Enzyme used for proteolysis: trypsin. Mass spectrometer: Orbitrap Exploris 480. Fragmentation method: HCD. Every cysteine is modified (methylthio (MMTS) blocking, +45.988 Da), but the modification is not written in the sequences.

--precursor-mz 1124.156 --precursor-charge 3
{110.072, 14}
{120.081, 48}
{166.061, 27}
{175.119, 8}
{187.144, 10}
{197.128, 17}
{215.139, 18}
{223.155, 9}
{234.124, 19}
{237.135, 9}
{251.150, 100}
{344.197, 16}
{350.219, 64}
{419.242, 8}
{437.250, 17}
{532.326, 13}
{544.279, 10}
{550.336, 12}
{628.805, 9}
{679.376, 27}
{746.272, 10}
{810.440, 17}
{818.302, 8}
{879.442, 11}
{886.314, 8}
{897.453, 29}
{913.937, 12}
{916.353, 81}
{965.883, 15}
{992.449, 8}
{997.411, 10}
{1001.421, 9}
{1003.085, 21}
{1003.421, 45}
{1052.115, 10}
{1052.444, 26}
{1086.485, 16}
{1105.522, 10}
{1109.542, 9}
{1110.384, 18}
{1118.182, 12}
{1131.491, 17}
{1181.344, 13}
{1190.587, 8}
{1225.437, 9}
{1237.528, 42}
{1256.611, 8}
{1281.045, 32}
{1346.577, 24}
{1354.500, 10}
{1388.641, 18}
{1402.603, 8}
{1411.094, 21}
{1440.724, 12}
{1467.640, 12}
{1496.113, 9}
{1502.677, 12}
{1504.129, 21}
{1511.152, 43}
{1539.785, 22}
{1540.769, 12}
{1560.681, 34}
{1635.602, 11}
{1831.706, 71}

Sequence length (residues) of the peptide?
Residue count: 30.

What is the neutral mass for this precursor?
3369.446 Da, where the mass equals 3 times (m/z − 1.00728).

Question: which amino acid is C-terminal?
Residue: arginine (R).

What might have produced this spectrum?
IHVSLEMSPDFLAVPVGSHEDSHCICGNER (prob. 90%)

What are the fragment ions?
110.072 immonium H, 120.081 immonium F, 175.119 y1, 197.128 int(VP), 223.155 a2, 237.135 int(HV), 251.150 b2, 350.219 b3, 419.242 b4-H2O, 437.250 b4, 532.326 b5-H2O, 544.279 int(PDFLA), 550.336 b5, 628.805 b11(2+), 679.376 b6, 746.272 y12(2+), 818.302 y14(2+), 879.442 b8-H2O, 886.314 y7, 897.453 b8, 916.353 y16(2+), 965.883 y17(2+), 1001.421 y18(2+), 1109.542 b10, 1110.384 y9, 1118.182 precursor-H2O(3+), 1131.491 y20(2+), 1225.437 y10, 1237.528 y22(2+), 1256.611 b11, 1281.045 y23(2+), 1346.577 y24(2+), 1411.094 y25(2+), 1440.724 b13, 1467.640 y26(2+), 1511.152 y27(2+), 1539.785 b14, 1560.681 y28(2+), 1635.602 y14, 1831.706 y16

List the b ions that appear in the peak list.
b2, b3, b4, b5, b6, b8, b10, b11, b13 and b14.